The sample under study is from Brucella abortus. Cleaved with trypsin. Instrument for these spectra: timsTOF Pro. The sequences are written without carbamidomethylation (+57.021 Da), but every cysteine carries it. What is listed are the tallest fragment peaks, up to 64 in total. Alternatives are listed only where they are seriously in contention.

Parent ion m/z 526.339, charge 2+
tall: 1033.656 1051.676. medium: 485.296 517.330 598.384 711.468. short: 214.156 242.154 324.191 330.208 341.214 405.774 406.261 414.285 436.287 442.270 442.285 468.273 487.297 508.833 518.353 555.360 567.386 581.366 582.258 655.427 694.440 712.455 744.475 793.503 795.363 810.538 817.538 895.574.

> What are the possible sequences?
QIVLLPGRR
Match probability: 99%

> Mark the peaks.
214.156  a2
242.154  b2
324.191  b3-NH3
341.214  b3
405.774  y7 2+
436.287  b4-H2O
468.273  y4-NH3
485.296  y4
517.330  prec-H2O 2+
567.386  b5
581.366  y5-NH3
598.384  y5
694.440  y6-NH3
711.468  y6
793.503  y7-NH3
810.538  y7
1051.676  prec